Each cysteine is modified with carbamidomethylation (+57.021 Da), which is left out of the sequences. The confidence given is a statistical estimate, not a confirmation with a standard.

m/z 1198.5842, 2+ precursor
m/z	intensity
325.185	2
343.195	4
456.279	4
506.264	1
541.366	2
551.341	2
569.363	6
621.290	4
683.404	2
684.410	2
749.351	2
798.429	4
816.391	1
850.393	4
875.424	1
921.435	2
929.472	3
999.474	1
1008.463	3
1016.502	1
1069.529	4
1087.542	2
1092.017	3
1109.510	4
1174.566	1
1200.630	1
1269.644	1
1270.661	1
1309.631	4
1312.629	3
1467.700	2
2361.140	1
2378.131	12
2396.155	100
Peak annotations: y4 506.26 | y5 +D 621.29 | y6 +Q 749.35 | y7 +T 850.39 | y8 +A 921.44 | y9 +S 1008.46 | y10 +T 1109.51 | y12 +SI 1309.63 | y14 +SA 1467.70 | b3 +LTQ 343.20 | b4 +L 456.28 | b5 +I 569.36 | b6 +N 683.40 | b7 +D 798.43 | b8 +M 929.47 | b9 +S 1016.50 | b10 +A 1087.54 | b11 +S 1174.57 | b3-H2O 325.19 | b9-NH3 999.47 | b10-H2O 1069.53 | b12-H2O 1269.64 | a5 541.37 | parent 2396.16
Interpretation: LTQLINDMSASITSATQDMVEK - firm
Monoisotopic mass: 2395.1611 Da; Precursor error: -3.0 ppm; Bond coverage: 16 of 21; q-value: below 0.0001; Source protein: Antifreeze protein type IV (LOC116036105, A0A8C9YIJ4); Residues: 85-106

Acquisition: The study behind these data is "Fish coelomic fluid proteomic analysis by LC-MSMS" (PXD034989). Whole fluids stacked on NuPAGE gel and in-gel trypsin digested; HPLC fractions digested in solution. nanoLC on Aurora C18 column with 120 min (fluids) or 40 min (fractions) gradient, timsTOF Pro PASEF DDA. Enzymatic digestion was performed using trypsin. Run on timsTOF Pro.